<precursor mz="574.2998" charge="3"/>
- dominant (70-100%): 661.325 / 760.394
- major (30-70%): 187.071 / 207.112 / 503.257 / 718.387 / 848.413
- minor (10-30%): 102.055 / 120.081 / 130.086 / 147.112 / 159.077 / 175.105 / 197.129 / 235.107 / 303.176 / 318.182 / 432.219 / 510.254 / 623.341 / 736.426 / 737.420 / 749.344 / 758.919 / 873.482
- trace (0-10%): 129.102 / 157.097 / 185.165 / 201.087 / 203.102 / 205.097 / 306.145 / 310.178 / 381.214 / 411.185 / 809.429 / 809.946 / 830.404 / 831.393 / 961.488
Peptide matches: {"SFAESLNVLVSAAEAGR": "firm, 99%"}
Formula: C74H121N21O26
Theoretical neutral mass: 1719.8792 Da
Explained intensity: 58%
Backbone bonds with an ion: 9 of 16
Protein: PTS-dependent dihydroxyacetone kinase, ADP-binding subunit (dhaL3, Q1MIG5)
Position in protein: 150-166
Taxon: Rhizobium johnstonii
Order taken from the database: S1-F2, E4-N7, S11-A12, A15-R17
Peak labels:
303.176: y3 +AGR
432.219: y4 +E
503.257: y5 +A
661.325: y7 +SA
760.394: y8 +V
873.482: y9 +L
235.107: b2 +SF
306.145: b3 +A
749.344: b7
848.413: b8 +V
830.404: b8-H2O
831.393: b8-NH3
207.112: a2
159.077: SA internal
201.087: AE internal
102.055: imm. E
120.081: imm. F

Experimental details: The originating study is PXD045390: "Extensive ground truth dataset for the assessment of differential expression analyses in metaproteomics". The peptides result from digestion with trypsin. Setup: Orbitrap Exploris 480, HCD.